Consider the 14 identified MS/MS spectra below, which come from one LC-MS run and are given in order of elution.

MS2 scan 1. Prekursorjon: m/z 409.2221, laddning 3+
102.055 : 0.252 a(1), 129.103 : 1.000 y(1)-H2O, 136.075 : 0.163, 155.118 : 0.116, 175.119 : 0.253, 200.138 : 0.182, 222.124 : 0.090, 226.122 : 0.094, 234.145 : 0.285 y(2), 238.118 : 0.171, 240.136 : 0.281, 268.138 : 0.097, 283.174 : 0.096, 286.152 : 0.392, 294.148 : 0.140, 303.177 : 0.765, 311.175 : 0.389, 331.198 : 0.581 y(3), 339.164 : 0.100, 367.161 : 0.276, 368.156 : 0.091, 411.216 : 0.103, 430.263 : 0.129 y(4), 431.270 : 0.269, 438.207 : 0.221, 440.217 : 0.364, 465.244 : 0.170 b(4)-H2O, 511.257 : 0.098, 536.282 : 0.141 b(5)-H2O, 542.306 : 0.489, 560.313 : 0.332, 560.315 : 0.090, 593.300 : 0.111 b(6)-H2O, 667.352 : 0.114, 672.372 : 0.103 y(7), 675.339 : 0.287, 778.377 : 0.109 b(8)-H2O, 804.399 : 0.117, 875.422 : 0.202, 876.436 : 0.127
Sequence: EQKPAGGQVPSK
ID confidence: high, 90%
Could also be: nothing close

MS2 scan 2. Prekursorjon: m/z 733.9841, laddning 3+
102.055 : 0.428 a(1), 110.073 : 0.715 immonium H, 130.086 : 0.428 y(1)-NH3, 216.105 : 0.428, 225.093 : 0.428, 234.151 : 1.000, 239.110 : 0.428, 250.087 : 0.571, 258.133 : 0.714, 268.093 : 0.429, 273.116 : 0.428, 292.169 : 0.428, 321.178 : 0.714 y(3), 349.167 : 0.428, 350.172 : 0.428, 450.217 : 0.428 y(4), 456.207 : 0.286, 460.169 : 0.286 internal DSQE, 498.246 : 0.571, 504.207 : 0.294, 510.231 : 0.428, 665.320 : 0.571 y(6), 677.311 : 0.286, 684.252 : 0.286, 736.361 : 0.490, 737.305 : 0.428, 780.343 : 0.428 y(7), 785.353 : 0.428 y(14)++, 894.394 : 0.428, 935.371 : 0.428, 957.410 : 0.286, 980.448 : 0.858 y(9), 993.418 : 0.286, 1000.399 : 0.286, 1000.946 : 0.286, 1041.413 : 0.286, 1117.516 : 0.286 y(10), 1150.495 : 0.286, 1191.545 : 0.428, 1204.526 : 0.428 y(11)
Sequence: EANDNSVEHSHSIDSQESSK
ID confidence: high, 90%
Could also be: nothing close

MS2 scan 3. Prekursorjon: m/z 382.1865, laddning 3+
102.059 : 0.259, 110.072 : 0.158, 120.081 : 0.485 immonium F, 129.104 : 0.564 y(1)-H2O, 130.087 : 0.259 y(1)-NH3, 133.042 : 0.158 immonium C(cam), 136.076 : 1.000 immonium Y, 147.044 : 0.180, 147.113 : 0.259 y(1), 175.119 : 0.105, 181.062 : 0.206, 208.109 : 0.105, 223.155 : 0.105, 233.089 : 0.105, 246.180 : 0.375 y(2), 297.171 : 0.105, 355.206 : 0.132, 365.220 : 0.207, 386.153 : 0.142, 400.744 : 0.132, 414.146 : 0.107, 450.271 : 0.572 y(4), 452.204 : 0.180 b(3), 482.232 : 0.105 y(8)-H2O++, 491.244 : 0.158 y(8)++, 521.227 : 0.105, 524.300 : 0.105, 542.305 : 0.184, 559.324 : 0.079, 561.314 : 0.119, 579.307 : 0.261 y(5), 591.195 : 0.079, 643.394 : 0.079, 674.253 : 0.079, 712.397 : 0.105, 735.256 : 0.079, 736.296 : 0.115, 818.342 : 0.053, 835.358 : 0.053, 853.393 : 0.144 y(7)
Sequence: YKC[+57.0215]NEGFVK
ID confidence: very high, 99%
Could also be: nothing close

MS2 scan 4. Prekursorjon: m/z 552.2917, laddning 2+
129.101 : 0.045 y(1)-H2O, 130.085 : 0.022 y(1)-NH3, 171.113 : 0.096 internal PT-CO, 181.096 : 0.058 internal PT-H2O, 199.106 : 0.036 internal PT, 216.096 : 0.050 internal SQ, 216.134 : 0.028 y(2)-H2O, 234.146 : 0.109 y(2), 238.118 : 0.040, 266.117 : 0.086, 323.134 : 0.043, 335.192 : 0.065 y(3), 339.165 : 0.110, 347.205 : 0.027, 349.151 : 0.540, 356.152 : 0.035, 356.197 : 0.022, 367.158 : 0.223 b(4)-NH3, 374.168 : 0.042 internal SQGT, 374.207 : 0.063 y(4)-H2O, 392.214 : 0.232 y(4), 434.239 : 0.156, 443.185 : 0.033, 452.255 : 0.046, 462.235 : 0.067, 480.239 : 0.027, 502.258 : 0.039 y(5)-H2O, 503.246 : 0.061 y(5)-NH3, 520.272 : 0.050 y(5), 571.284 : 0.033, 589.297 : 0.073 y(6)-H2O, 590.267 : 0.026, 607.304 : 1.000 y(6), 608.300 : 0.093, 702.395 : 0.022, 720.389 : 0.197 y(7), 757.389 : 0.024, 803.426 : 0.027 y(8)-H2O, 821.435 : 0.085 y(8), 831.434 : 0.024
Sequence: QGPTISQGTSK
ID confidence: high, 90%
Could also be: nothing close
Protein match: Uncharacterized protein (U3KPB9)

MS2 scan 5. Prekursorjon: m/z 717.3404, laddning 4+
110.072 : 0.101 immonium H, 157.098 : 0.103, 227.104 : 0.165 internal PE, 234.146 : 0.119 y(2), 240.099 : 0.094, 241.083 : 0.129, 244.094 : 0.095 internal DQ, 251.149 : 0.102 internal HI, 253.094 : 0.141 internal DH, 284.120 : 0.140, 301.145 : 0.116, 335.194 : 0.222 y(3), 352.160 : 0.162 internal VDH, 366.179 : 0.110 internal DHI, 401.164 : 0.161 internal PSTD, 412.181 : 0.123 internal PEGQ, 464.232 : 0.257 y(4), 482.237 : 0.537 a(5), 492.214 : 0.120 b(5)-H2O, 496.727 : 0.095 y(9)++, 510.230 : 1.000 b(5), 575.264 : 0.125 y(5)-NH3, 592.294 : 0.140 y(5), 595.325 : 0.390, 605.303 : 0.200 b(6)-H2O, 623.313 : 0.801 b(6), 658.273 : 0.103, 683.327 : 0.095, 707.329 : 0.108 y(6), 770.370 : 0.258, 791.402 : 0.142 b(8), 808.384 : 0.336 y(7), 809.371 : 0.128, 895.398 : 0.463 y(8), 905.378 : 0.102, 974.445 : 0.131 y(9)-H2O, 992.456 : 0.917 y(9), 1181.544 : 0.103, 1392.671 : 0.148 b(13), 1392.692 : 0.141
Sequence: ASVDHIPAKEQESPEGQAPSTDQETSK
ID confidence: high, 90%
Could also be: nothing close
Protein match: Uncharacterized protein (U3KPB9)

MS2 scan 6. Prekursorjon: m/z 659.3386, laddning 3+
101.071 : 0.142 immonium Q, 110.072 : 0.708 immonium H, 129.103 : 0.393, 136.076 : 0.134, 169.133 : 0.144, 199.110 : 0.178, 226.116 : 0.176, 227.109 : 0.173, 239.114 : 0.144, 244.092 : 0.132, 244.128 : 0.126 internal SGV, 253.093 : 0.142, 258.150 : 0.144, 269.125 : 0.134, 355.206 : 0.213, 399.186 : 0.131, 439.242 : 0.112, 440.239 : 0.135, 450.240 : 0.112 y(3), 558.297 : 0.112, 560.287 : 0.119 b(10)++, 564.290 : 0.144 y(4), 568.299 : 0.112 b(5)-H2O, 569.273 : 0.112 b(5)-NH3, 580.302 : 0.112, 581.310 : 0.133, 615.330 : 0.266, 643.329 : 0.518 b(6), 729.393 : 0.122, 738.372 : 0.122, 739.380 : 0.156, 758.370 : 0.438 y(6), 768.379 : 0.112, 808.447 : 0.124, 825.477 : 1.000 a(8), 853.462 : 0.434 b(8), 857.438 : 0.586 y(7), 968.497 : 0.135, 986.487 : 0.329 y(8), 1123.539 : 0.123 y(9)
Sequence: RSGVWGPLHEVGHNFQR
ID confidence: high, 90%
Could also be: nothing close
Protein match: Peptidase M60 domain-containing protein (A0A5F9CVN8)

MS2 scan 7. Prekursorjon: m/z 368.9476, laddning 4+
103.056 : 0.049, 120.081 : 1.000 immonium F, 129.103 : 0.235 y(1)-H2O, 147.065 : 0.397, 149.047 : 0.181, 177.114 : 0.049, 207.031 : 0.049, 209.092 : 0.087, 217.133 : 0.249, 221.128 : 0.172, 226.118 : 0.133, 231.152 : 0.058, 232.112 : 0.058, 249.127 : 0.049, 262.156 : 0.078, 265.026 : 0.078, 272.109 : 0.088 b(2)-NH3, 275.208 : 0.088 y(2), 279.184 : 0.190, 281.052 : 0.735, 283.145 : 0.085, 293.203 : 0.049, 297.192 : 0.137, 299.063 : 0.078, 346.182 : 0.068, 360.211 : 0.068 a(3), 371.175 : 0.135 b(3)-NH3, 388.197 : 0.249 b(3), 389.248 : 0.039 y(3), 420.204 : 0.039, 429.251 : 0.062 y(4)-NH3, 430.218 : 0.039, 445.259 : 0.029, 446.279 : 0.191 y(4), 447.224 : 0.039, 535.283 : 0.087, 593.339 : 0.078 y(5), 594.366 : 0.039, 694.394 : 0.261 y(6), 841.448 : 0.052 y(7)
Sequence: KC[+57.0215]VFPFTFGNKK
ID confidence: very high, 99%
Could also be: nothing close

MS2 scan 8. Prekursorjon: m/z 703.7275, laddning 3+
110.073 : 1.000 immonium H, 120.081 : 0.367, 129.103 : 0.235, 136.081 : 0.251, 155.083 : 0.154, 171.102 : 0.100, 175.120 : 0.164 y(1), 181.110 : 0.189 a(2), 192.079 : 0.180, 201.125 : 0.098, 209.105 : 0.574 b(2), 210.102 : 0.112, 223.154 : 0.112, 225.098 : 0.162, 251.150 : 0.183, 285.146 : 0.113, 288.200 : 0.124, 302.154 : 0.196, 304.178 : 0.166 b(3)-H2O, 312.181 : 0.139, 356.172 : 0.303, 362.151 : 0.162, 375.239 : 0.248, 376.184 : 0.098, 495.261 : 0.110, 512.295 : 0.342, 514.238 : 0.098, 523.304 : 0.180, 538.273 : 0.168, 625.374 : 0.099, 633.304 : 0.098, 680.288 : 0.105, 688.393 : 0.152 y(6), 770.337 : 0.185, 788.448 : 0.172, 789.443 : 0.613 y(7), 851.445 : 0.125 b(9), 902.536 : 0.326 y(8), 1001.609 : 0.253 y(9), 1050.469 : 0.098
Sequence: HALKGAGTDEKVLTEIIASR
ID confidence: high, 90%
Could also be: nothing close
Protein match: Annexin (ANXA5, G1TED6)

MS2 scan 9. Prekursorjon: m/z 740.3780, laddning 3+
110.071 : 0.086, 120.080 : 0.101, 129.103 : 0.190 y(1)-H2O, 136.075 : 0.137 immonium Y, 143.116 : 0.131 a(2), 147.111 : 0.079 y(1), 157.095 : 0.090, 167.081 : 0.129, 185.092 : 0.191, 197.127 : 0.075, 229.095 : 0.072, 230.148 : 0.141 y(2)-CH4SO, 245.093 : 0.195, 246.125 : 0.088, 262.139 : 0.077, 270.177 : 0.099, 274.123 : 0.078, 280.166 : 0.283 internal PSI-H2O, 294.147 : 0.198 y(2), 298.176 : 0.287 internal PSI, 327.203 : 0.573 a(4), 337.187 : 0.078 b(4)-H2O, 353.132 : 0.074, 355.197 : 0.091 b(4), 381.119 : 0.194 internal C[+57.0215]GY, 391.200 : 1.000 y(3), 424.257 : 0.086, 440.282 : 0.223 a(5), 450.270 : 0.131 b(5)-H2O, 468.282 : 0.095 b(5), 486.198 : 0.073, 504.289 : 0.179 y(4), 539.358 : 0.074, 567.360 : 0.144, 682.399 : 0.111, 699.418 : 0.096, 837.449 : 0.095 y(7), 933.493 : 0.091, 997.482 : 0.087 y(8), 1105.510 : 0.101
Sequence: AVPSIIGVNNQEC[+57.0215]GYLLPM[+15.9949]K
ID confidence: high, 90%
Could also be: nothing close
Protein match: Carboxylic ester hydrolase (CES5A, G1SRM0)

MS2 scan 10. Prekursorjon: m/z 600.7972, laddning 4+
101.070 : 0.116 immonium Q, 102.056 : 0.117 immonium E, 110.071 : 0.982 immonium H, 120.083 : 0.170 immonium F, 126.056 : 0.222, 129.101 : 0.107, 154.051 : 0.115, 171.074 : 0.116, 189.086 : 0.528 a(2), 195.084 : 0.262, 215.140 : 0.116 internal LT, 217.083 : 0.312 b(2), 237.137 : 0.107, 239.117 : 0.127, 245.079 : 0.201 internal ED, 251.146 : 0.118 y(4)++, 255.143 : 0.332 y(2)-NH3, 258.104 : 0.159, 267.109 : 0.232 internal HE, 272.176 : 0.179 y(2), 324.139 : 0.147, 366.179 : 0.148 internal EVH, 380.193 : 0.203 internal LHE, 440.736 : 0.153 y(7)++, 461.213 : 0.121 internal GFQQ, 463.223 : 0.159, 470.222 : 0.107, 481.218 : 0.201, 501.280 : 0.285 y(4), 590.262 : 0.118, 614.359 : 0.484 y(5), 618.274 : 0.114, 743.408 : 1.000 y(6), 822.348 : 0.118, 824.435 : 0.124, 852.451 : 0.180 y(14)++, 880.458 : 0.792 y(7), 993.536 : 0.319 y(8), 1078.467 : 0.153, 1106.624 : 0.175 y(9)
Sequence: SEDEVHHGFQQLLHELTQPR
ID confidence: high, 90%
Could also be: nothing close
Protein match: Serpin domain-containing protein (G1SQG6)

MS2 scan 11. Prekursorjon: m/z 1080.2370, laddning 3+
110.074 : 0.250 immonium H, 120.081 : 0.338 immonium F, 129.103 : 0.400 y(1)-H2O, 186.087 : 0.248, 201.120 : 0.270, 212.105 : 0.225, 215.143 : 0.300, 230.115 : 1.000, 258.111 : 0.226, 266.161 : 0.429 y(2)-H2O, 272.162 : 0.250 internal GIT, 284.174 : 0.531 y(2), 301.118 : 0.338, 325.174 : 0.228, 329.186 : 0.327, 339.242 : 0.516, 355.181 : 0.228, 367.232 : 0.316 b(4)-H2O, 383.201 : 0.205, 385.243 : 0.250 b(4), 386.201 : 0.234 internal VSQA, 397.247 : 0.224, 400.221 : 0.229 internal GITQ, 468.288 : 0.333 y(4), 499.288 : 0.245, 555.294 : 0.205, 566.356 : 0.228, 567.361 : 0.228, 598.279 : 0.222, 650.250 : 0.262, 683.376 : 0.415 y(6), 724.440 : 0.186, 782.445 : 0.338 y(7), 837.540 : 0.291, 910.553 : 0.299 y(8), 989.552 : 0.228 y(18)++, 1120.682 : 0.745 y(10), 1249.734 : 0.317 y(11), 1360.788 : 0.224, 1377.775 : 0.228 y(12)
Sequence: LGITQVFSDNADLSGITEQEPLKVSQALHK
ID confidence: high, 90%
Could also be: nothing close

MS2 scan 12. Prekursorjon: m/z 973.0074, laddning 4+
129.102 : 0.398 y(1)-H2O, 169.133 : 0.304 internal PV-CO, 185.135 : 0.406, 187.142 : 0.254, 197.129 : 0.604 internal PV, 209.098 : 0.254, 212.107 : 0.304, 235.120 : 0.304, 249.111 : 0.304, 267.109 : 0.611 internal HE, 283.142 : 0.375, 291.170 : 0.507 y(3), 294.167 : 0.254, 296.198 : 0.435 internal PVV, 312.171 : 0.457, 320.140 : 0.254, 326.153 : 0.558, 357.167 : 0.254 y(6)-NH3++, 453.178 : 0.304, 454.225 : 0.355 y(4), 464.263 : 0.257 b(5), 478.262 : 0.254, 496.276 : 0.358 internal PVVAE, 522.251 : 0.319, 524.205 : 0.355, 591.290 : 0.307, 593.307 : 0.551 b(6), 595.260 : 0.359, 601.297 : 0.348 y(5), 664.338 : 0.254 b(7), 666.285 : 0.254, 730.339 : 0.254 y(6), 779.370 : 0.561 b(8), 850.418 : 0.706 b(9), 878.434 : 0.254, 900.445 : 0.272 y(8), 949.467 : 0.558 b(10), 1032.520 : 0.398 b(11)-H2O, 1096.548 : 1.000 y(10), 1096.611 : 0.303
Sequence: AIAAHEADAVTLDAGLVHEAGLTPNNLKPVVAEFYGSK
ID confidence: high, 90%
Could also be: nothing close

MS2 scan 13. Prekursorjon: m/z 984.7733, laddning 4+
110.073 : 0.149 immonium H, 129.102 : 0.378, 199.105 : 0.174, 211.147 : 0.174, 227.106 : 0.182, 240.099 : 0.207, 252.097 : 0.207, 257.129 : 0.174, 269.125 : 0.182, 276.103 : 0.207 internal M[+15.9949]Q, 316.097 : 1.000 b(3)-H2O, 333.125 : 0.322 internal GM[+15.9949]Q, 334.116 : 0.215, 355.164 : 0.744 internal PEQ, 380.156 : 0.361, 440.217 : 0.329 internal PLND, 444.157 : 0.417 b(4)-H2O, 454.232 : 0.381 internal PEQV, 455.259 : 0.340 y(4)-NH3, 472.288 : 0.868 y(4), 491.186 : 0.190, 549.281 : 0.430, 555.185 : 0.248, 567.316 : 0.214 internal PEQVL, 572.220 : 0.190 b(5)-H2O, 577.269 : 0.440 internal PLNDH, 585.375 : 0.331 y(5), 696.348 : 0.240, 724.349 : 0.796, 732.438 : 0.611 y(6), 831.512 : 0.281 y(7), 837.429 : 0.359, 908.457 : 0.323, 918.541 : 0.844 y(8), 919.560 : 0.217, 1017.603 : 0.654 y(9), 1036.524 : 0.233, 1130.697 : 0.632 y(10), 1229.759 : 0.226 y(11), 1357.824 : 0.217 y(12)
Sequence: EGM[+15.9949]QQIPLNDHFLAGATNASLKPEQVLVSVFIPISR
ID confidence: high, 90%
Could also be: nothing close

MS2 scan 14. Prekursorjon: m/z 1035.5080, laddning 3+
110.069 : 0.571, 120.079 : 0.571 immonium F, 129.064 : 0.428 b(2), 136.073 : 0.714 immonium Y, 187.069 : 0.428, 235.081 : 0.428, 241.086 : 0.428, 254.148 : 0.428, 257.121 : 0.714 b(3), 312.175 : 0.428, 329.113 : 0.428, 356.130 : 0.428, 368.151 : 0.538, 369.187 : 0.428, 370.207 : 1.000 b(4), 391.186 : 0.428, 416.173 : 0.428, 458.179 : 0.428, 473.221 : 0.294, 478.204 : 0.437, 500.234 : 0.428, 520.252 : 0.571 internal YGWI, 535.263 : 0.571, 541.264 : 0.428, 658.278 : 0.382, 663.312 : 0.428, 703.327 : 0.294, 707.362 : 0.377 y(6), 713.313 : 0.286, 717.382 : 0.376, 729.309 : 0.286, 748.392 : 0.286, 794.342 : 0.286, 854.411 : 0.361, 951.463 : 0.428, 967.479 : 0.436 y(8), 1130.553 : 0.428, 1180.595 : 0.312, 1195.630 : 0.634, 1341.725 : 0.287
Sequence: GAQIISGQEEGVYGWITANYLM[+15.9949]GNFLEK
ID confidence: high, 90%
Could also be: nothing close
Protein match: Ectonucleoside triphosphate diphosphohydrolase 3 (ENTPD3, G1SZ11)

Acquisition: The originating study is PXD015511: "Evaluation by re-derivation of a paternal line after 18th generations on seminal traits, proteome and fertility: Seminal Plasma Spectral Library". Sample from Oryctolagus cuniculus. The study asks whether 18 generations of selection for daily weight gain in a paternal rabbit line changed semen traits, the seminal plasma and sperm proteome, and fertility, by comparing two groups re-derived from vitrified embryos. These runs form a spectral library: a pool of seminal plasma from both groups, split into gel slices and run in data-dependent mode to support later SWATH quantification. The sample: strain: paternal line R; material: seminal plasma; extract: 1D SDS-PAGE gel slices, in-gel trypsin digest. Enzyme used for proteolysis: trypsin. The spectra were recorded on TripleTOF 5600.